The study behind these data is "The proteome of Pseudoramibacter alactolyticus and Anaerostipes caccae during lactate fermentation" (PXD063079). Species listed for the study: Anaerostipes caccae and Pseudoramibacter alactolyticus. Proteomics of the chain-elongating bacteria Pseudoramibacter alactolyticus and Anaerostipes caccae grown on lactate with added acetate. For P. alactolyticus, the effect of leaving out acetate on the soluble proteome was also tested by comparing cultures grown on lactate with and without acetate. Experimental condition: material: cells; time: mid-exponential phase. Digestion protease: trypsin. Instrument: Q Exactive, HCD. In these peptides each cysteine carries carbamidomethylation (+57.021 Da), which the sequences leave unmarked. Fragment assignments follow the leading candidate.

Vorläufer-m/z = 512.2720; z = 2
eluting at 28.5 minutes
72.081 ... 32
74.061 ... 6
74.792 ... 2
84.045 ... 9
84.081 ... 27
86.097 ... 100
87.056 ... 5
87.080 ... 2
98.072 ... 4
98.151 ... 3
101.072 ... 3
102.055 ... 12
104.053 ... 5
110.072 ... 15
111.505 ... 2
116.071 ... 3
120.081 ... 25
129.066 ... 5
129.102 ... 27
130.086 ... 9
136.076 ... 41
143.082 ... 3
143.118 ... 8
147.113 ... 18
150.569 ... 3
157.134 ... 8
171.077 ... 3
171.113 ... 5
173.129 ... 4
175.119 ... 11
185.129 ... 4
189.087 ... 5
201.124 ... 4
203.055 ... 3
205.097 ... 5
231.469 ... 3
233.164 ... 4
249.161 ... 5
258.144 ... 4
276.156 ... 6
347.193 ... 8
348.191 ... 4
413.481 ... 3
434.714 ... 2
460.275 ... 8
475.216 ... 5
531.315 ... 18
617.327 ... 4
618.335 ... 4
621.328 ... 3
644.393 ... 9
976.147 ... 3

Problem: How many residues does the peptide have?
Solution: Length: 9 residues.

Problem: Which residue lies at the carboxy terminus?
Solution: Lysine, symbol K.

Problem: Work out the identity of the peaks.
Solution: 84.045 immonium E-H2O, 84.081 immonium K-NH3, 86.097 immonium L/I, 102.055 a1, 129.102 y1-H2O, 130.086 y1-NH3, 136.076 immonium Y, 147.113 y1, 157.134 int LA-CO, 185.129 int LA, 189.087 a2, 258.144 y2-H2O, 276.156 y2, 347.193 y3, 348.191 int YLA, 460.275 y4, 475.216 b4-H2O, 531.315 y5, 644.393 y6

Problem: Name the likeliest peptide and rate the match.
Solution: ESYLALAEK 99%